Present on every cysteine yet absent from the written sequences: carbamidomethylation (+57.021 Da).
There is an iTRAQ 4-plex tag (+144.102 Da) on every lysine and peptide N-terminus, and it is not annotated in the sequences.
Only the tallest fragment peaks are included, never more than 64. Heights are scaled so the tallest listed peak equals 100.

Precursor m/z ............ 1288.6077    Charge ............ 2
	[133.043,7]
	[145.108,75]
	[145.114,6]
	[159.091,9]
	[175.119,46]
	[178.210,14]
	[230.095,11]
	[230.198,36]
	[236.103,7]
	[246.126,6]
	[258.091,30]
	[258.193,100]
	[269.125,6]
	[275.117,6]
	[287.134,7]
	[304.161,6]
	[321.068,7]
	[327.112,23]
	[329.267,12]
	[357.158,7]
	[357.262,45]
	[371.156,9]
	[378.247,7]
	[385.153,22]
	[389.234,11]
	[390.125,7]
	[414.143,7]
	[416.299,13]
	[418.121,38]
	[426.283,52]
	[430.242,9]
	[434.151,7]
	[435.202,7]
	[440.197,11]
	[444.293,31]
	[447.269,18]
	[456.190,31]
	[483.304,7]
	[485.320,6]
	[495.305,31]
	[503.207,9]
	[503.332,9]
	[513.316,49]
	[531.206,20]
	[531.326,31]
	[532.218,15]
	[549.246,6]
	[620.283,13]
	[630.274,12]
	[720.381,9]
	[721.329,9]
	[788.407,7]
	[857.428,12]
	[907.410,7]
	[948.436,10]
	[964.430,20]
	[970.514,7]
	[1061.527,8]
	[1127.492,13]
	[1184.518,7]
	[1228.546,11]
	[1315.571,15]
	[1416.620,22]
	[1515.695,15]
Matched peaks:
258.193	b(1)
145.108	whole tag
426.283	b(3)-H2O
513.316	b(4)-H2O
175.119	y(1)
357.262	b(2)
418.121	int PCC
230.198	a(1)
531.326	b(4)
444.293	b(3)
258.091	int PC
1416.620	y(12)
531.206	int PCCI
964.430	y(8)
532.218	y(4)-NH3
1515.695	y(13)
1315.571	y(11)
620.283	y(5)
416.299	a(3)
1127.492	y(9)
630.274	int PCCIV
329.267	a(2)
230.095	int PC-CO
1228.546	y(10)
948.436	b(7)
721.329	y(6)
503.332	a(4)
159.091	imm. W
1061.527	b(8)
435.202	y(3)
434.151	int CCI
907.410	y(7)
287.134	y(2)-NH3
133.043	imm. C(cam)
321.068	int CC
788.407	b(6)
304.161	y(2)
549.246	y(4)
Candidates, best first:
* LVSSPCCIVTSTYGWTANMER [near certain, 99%]
Mods: only the fixed ones
Chemical formula: C107[13C]3H174N29[15N]O35S3
Calculated monoisotopic mass: 2575.1991 Da
Matched intensity: 74%
Precursor neutral mass: 2575.201 Da
Order not shown by the fragments: P5-C6

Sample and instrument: The analysed material came from Mus musculus. Protein digestion was performed with trypsin. Acquisition instrument: Q Exactive.